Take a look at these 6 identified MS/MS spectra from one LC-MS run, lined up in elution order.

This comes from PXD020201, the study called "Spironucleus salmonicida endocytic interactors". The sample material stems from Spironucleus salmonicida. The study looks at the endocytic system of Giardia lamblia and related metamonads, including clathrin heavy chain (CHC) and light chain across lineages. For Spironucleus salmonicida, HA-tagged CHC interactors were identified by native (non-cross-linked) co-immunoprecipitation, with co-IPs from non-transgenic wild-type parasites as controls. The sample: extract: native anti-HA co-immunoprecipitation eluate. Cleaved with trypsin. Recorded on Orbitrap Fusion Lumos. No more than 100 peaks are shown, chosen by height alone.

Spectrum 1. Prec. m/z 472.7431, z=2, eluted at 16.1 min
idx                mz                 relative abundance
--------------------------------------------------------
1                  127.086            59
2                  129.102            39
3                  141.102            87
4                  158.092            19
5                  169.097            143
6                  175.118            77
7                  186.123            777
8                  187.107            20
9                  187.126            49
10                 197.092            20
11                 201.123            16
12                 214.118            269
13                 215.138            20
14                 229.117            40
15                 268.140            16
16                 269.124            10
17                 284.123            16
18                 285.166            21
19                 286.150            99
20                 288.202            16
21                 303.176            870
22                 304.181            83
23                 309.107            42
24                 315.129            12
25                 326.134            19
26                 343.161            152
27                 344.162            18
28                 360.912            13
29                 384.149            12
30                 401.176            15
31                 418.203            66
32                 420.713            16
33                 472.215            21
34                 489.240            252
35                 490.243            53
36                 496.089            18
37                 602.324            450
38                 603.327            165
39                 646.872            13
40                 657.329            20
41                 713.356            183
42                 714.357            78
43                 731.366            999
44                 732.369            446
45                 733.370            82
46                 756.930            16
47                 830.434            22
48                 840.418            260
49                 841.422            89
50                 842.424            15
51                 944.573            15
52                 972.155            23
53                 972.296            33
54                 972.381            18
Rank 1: NVEIADQR [secure, 99%]
Theoretical neutral mass: 943.4723 Da; Mass error: -0.7 ppm; Observed mass: 943.472 Da
Peak assignments: 158.09 y1-NH3, 175.12 y1, 186.12 a2, 187.13 a2 isotope, 197.09 b2-NH3, 201.12 int. VE-CO, 214.12 b2, 229.12 int. VE, 285.17 y2-H2O, 286.15 y2-NH3, 303.18 y2, 304.18 y2 isotope, 315.13 int. ADQ, 326.13 b3-NH3, 343.16 b3, 344.16 b3 isotope, 401.18 y3-NH3, 418.20 y3, 489.24 y4, 490.24 y4 isotope, 602.32 y5, 603.33 y5 isotope, 713.36 y6-H2O, 714.36 y6-H2O isotope, 731.37 y6, 732.37 y6 isotope, 733.37 y6 2nd isotope, 830.43 y7

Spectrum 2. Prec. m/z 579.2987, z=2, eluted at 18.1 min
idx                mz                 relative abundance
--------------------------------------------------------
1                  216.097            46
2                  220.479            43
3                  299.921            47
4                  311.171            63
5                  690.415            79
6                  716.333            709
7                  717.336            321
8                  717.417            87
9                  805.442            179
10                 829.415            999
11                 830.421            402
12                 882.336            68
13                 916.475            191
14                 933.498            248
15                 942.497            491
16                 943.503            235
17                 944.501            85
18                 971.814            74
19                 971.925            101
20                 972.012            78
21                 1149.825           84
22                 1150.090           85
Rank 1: NTILSNENPR [probable, 90%]
Theoretical neutral mass: 1156.5836 Da; Mass error: -0.7 ppm; Observed mass: 1156.583 Da
Peak assignments: 216.10 b2, 311.17 b3-H2O, 716.33 y6, 717.34 y6 isotope, 829.42 y7, 830.42 y7 isotope, 942.50 y8, 943.50 y8 isotope, 944.50 y8 2nd isotope

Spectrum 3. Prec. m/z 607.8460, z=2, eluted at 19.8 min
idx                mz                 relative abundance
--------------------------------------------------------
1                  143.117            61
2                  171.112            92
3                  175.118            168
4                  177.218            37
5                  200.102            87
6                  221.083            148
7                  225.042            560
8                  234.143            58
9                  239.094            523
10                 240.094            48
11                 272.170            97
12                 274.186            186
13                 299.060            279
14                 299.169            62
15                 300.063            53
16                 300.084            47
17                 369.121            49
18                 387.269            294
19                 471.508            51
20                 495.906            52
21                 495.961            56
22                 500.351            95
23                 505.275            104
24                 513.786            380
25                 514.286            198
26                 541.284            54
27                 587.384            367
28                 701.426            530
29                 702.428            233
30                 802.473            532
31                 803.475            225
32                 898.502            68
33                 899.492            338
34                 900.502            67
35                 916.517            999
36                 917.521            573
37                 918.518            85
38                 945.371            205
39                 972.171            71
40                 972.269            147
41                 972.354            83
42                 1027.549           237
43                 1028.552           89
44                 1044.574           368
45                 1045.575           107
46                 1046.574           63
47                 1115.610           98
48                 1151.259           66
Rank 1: VAQNTNSIIVR [secure, 99%]
Theoretical neutral mass: 1213.6779 Da; Mass error: -0.4 ppm; Observed mass: 1213.677 Da
Peak assignments: 143.12 a2, 171.11 b2, 175.12 y1, 200.10 int. AQ, 274.19 y2, 299.17 b3, 387.27 y3, 500.35 y4, 513.79 y9-H2O++, 514.29 y9-H2O++ isotope, 587.38 y5, 701.43 y6, 702.43 y6 isotope, 802.47 y7, 803.48 y7 isotope, 898.50 y8-H2O, 899.49 y8-NH3, 900.50 y8-NH3 isotope, 916.52 y8, 917.52 y8 isotope, 918.52 y8 2nd isotope, 1027.55 y9-NH3, 1028.55 y9-NH3 isotope, 1044.57 y9, 1045.58 y9 isotope, 1046.57 y9 2nd isotope, 1115.61 y10

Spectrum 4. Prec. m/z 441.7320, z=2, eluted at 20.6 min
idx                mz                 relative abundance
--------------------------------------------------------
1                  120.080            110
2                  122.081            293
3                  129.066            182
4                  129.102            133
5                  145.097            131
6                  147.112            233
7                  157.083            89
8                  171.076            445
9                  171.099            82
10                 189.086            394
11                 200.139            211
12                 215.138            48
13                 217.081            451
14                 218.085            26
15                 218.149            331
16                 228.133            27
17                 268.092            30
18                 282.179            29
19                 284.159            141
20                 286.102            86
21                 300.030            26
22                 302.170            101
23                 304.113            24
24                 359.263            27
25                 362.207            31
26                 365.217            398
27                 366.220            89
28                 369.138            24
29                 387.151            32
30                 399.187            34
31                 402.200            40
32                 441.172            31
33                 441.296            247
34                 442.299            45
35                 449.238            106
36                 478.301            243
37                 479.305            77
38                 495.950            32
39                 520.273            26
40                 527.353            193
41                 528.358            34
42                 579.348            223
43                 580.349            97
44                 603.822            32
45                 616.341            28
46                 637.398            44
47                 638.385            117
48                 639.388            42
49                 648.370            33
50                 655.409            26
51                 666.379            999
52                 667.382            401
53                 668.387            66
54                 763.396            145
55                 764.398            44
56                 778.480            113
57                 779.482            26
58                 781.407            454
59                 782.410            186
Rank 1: TDSTLFAK [secure, 99%]
Theoretical neutral mass: 881.4494 Da; Mass error: -0.0 ppm; Observed mass: 881.449 Da
Peak assignments: 120.08 imm. F, 129.10 y1-H2O, 147.11 y1, 189.09 a2, 200.14 y2-H2O, 215.14 int. TL, 217.08 b2, 218.09 b2 isotope, 218.15 y2, 284.16 int. STL-H2O, 286.10 b3-H2O, 302.17 int. STL, 304.11 b3, 362.21 int. TLF, 365.22 y3, 366.22 y3 isotope, 387.15 b4-H2O, 449.24 int. STLF, 478.30 y4, 479.31 y4 isotope, 579.35 y5, 580.35 y5 isotope, 648.37 y6-H2O, 666.38 y6, 667.38 y6 isotope, 668.39 y6 2nd isotope, 763.40 y7-H2O, 764.40 y7-H2O isotope, 781.41 y7, 782.41 y7 isotope

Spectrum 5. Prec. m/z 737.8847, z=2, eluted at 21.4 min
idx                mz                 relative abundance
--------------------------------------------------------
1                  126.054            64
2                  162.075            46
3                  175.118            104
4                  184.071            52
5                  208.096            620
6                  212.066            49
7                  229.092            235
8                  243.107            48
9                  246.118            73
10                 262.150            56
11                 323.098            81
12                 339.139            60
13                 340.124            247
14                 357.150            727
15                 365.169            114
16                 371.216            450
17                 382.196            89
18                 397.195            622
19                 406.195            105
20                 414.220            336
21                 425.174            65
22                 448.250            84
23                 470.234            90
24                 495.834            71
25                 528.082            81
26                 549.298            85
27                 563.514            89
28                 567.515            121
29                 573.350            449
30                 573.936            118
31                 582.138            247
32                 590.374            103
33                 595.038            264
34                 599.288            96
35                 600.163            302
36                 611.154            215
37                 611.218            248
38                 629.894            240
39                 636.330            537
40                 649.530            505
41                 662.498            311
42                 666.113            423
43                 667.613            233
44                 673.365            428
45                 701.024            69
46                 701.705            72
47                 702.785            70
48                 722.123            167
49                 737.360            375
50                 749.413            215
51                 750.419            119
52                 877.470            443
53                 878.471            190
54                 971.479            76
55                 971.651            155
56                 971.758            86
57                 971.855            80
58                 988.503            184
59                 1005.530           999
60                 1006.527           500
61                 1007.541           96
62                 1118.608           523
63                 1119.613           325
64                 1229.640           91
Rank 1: NNQIQQLSTSVSR [secure, 99%]
Theoretical neutral mass: 1473.7536 Da; Mass error: +0.9 ppm; Observed mass: 1473.755 Da
Peak assignments: 175.12 y1, 212.07 b2-NH3, 229.09 b2, 262.15 y2, 339.14 b3-H2O, 340.12 b3-NH3, 357.15 b3, 448.25 y4, 470.23 b4, 549.30 y5, 636.33 y6, 749.41 y7, 750.42 y7 isotope, 877.47 y8, 878.47 y8 isotope, 988.50 y9-NH3, 1005.53 y9, 1006.53 y9 isotope, 1118.61 y10, 1119.61 y10 isotope, 1229.64 y11-NH3

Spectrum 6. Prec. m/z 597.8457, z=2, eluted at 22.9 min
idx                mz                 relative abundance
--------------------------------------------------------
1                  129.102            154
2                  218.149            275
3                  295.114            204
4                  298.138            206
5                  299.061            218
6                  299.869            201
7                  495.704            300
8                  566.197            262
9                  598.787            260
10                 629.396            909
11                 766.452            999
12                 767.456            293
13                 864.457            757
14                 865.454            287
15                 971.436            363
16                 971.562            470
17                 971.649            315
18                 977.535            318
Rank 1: LDSLHGIQIAK [probable, 90%]
Theoretical neutral mass: 1193.6768 Da; Mass error: +0.0 ppm; Observed mass: 1193.677 Da
Peak assignments: 129.10 y1-H2O, 218.15 y2, 298.14 b3-H2O, 629.40 y6, 766.45 y7, 767.46 y7 isotope, 864.46 b8, 865.45 b8 isotope, 977.54 b9